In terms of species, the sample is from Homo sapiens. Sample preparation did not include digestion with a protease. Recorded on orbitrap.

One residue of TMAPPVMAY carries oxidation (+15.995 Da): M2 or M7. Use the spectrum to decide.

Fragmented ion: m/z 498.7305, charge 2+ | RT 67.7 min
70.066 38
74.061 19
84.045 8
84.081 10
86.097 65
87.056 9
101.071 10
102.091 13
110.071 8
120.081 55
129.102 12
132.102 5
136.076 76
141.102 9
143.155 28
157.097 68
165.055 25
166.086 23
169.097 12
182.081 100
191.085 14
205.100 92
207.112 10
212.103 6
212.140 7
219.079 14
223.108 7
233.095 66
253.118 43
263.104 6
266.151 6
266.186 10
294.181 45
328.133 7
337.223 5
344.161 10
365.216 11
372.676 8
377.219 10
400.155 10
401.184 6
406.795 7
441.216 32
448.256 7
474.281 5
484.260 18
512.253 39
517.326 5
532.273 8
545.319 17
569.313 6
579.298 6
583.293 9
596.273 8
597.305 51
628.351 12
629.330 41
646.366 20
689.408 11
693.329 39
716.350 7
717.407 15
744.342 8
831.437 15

Localized to M7: TMAPPVM[Oxidation]AY. Checked against b2 at 233.095, b6 at 597.305 and y6 at 693.329: M7 fits, no fit for M2.

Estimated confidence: 99%
Annotated peaks: 182.081 = y1 +Y; 253.118 = y2 +A; 400.155 = y3 +M[Oxidation]; 596.273 = y5 +PV; 693.329 = y6 +P; 233.095 = b2 +TM; 401.184 = b4 +AP; 597.305 = b6 +PV; 744.342 = b7 +M[Oxidation]; 532.273 = y5-CH4SO; 629.330 = y6-CH4SO; 579.298 = b6-H2O; 74.061 = a1; 205.100 = a2; 569.313 = a6; 716.350 = a7; 141.102 = AP-CO internal; 169.097 = AP internal; 191.085 = M[Oxidation]A-CO internal; 219.079 = M[Oxidation]A internal; 266.151 = APP internal; 294.181 = PPV internal; 344.161 = PVM[Oxidation] internal; 365.216 = APPV internal; 441.216 = PPVM[Oxidation] internal; 512.253 = PPVM[Oxidation]A internal; 70.066 = Imm-P; 136.076 = Imm-Y
Probable second peptide in the scan: RFIGATANF [z=2] - 166.086 = y1; 474.281 = b4; 545.319 = b5; 646.366 = b6; 717.407 = b7